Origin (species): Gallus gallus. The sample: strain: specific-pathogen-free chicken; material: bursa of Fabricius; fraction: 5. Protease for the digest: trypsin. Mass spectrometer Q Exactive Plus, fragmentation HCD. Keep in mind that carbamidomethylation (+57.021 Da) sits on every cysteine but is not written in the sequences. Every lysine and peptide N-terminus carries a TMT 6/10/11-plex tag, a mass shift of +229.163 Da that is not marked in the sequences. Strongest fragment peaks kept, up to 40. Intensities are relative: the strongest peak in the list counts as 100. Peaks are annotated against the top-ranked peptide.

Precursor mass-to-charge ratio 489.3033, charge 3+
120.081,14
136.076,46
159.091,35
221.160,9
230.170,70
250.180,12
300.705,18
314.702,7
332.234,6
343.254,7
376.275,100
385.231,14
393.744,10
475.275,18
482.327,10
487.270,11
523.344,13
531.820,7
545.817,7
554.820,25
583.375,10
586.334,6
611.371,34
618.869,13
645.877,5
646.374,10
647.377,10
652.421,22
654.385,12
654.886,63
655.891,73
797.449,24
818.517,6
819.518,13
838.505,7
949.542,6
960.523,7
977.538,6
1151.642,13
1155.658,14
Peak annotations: 376.275 y1 | 652.421 y3 | 838.505 y4 | 343.254 b1 | 250.180 b2++ | 314.702 b3++ | 977.538 b5 | 545.817 b6++ | 482.327 b2-NH3 | 611.371 b3-NH3 | 797.449 b4-NH3 | 949.542 a5 | 136.076 imm. Y | 159.091 imm. W | 230.170 tag ion
Candidate: IREWYLK (confidence 99%)
Modifications: only the fixed ones
Calculated monoisotopic mass: 1464.8859 Da
Precursor mass error: +1.5 ppm
Share of listed intensity explained: 50%
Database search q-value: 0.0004